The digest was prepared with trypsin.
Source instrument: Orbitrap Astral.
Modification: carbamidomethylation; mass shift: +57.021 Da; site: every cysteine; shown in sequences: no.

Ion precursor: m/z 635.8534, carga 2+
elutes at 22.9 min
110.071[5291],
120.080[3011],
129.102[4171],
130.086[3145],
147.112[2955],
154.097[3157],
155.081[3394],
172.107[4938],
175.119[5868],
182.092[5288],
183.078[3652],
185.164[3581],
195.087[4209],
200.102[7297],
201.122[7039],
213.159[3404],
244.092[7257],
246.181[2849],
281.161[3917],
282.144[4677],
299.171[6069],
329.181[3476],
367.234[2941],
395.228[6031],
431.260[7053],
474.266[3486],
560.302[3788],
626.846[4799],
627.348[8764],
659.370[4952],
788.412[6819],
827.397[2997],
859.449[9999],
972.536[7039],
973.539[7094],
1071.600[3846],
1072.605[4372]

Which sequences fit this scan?
QAVLAEVEGQVK [99%]

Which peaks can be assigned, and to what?
y1-H2O+ 129.102, y1-NH3+ 130.086, y1+ 147.112, a2+ 172.107, b2-H2O+ 182.092, b2-NH3+ 183.078, internal VL-CO 185.164, b2+ 200.102, internal VL 213.159, y2+ 246.181, b3-H2O+ 281.161, b3-NH3+ 282.144, b3+ 299.171, b4-NH3+ 395.228, y4+ 431.260, y5+ 560.302, p-H2O++ 626.846, y6+ 659.370, y7+ 788.412, y8+ 859.449, y9+ 972.536, y9+ iso1 973.539, y10+ 1071.600, y10+ iso1 1072.605

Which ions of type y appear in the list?
y1, y2, y4, y5, y6, y7, y8, y9 and y10.

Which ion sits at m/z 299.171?
m/z 299.171 = b3+; the first 3 residues (QAV), charge 1+.

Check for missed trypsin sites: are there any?
Missed sites: 0.